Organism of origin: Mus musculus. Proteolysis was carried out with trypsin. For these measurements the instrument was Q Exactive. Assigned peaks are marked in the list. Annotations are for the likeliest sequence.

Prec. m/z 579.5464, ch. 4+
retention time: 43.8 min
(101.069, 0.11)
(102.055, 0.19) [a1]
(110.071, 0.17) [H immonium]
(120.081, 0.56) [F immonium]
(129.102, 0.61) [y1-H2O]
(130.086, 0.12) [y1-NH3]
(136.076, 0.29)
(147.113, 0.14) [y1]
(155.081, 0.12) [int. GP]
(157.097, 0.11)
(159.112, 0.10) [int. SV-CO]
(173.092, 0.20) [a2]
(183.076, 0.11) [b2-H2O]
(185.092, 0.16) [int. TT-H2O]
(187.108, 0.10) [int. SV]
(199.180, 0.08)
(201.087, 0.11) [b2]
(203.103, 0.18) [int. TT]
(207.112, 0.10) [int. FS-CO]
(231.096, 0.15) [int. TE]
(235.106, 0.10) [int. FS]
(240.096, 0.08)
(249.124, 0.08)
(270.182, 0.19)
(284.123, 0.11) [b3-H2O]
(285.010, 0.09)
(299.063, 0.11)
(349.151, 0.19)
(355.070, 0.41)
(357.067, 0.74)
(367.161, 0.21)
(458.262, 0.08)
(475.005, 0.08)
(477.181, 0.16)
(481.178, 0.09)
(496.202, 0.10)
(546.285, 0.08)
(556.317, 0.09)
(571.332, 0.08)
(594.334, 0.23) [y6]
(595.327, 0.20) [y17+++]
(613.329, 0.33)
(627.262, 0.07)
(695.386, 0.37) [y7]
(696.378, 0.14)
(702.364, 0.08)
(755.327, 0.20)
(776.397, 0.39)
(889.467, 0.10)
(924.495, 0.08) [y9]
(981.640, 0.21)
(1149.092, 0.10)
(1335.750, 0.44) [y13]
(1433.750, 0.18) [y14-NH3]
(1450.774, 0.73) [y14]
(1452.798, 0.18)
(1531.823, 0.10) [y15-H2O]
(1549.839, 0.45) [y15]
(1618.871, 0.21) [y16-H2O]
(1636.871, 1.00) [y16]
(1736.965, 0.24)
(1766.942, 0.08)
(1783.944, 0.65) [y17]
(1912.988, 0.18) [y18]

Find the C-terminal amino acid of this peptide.
K, that is, lysine.

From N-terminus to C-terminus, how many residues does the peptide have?
Its length is 22 residues.

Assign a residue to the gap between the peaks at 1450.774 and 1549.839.
The peaks are 99.065 apart, matching valine (V) with residue mass 99.068.

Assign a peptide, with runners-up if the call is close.
EATTEFSVDARALTQTGGPHVK
Assignment confidence: 0.99

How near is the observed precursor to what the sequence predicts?
m/z calculated: 579.5461. Resulting error: +0.5 ppm.

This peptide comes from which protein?
Filamin-A (Flna, Q8BTM8), residues 1273 to 1294.

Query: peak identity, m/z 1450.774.
m/z 1450.774 is assigned as y14, that is, the last 14 residues (DARALTQTGGPHVK), charge 1+.